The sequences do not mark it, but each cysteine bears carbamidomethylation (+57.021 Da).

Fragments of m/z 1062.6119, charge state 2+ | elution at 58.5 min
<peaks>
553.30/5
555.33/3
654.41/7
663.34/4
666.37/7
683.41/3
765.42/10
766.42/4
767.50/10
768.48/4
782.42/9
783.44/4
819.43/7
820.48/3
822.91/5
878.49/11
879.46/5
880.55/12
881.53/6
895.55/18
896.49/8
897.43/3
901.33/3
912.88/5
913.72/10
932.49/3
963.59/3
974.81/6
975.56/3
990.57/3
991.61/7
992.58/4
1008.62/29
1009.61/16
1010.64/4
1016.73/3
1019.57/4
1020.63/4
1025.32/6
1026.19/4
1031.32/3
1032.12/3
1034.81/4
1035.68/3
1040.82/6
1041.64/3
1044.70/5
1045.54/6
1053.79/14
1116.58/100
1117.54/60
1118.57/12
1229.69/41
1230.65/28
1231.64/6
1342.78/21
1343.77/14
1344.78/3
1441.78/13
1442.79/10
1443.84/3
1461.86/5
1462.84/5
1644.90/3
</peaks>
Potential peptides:
1) QALQEIVILPSLRPELFTG - firm, 99%
Chemical formula: C98H162N24O28
Calculated mass: 2123.1990 Da
Mass error: +4.8 ppm
Share of listed intensity explained: 75%
Bond coverage: 8 of 18
Observed mass: 2123.209 Da
Fragment ions: 1116.58 [y10], 1117.54 [y10 M+1], 1229.69 [y11], 1008.62 [b9], 1230.65 [y11 M+1], 1342.78 [y12], 895.55 [b8], 1009.61 [b9 M+1], 1343.77 [y12 M+1], 1053.79 [prec-H2O²⁺], 1441.78 [y13], 878.49 [b8-NH3], 765.42 [b7-NH3], 1442.79 [y13 M+1], 782.42 [b7], 896.49 [b8 M+1], 991.61 [b9-NH3], 666.37 [b6-NH3], 819.43 [y7], 1461.86 [b13], 879.46 [b8-NH3 M+1], 553.30 [b5-NH3], 1462.84 [b13 M+1], 766.42 [b7-NH3 M+1], 783.44 [b7 M+1], 1019.57 [y9], 992.58 [b9-NH3 M+1], 663.34 [y6], 683.41 [b6], 820.48 [y7 M+1], 990.57 [b9-H2O], 932.49 [y8]

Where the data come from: Run on Orbitrap Fusion ETD, fragmented with CID. MS2 resolution: low (0.5 m/z tolerance). No biological sample was used; the peptides were synthesised.